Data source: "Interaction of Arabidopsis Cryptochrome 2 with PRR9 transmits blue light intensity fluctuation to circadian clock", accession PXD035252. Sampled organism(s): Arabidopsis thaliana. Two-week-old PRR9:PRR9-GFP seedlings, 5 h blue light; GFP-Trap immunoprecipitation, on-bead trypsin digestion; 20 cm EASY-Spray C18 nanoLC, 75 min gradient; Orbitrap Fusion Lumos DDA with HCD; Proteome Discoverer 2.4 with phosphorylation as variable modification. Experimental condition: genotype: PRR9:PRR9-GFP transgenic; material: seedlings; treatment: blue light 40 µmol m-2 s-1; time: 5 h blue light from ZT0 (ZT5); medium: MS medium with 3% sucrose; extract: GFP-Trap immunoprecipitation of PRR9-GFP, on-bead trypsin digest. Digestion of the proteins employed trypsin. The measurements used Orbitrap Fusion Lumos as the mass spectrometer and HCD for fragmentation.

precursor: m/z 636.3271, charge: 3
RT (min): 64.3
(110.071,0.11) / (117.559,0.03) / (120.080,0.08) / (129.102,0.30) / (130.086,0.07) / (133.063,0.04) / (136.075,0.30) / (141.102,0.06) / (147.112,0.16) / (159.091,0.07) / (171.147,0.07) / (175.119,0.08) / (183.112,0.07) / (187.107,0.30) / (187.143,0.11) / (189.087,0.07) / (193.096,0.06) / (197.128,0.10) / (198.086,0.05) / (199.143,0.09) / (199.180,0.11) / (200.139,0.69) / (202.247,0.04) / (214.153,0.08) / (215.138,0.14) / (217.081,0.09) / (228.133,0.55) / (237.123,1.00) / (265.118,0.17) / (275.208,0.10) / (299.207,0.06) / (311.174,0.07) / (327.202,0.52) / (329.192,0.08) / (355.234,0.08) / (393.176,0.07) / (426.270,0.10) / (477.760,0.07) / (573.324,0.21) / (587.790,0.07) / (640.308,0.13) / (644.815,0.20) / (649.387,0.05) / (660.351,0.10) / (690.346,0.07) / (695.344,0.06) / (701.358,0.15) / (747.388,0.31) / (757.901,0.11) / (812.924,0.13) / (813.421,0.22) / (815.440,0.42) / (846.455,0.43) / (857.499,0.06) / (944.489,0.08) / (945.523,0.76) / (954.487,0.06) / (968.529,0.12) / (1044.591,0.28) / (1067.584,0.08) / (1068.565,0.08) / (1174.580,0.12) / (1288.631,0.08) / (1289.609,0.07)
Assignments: imm H = 110.071; imm F = 120.080; y1-H2O = 129.102; y1-NH3 = 130.086; imm Y = 136.075; y1 = 147.112; a2 = 237.123; b2 = 265.118; y2 = 275.208; int. QLL = 355.234; b3 = 393.176; y8-H2O++ = 477.760; y10++ = 587.790; y11++ = 644.815; y12++ = 701.358; y13++ = 757.901; y14-H2O++ = 812.924; y14-NH3++ = 813.421; y7 = 857.499; y10 = 1174.580; y11 = 1288.631
First choice: TYQLLNSDDHANFLKK (confidence 99%)
PTMs: none
Theoretical neutral mass: 1905.9585 Da
Error: +0.5 ppm
Order taken from the database: T1-Y2, S7-D9, H10-L14